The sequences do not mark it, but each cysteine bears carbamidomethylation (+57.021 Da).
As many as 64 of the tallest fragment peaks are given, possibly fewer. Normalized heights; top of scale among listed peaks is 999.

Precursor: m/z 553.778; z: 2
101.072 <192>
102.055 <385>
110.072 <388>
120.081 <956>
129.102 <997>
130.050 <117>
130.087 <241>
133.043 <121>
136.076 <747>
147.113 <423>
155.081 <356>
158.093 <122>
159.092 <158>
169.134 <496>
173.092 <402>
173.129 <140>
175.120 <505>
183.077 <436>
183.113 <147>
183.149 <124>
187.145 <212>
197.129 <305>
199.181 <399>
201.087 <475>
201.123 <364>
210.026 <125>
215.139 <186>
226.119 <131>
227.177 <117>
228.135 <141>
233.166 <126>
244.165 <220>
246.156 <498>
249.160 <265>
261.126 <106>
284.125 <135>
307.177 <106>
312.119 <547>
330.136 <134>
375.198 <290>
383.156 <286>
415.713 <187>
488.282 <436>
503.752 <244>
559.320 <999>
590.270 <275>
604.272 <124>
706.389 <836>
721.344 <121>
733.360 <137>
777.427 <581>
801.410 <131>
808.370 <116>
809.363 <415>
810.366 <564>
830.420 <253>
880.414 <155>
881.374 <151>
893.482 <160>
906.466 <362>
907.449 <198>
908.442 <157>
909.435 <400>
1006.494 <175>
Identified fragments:
175.12,y1
246.16,y2
375.20,y3
488.28,y4
559.32,y5
706.39,y6
777.43,y7
906.47,y8
201.09,b2
158.09,y1-NH3
183.08,b2-H2O
312.12,b3-H2O
383.16,b4-H2O
102.06,a1
173.09,a2
120.08,imm F
Candidates, best first: {"EAEAFAIEAR": "near certain, 99%"}
Elemental formula: C48H75N13O17
Calculated monoisotopic mass: 1105.5404 Da
Intensity explained: 41%
Backbone bonds with an ion: 8 of 9
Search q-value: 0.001
Protein: Band 7 domain-containing protein (DPMN_150656, A0A9D4FI36)
Position in protein: 322-331
Observed mass: 1105.541 Da
Cleavage: one end was not made by the enzyme
Residues whose order the peaks leave open: E1-A2

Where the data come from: Origin (species): Dreissena rostriformis bugensis. Experimental condition: material: digestive gland. Enzymatic digestion was performed using trypsin. The spectra were recorded on Q Exactive HF-X.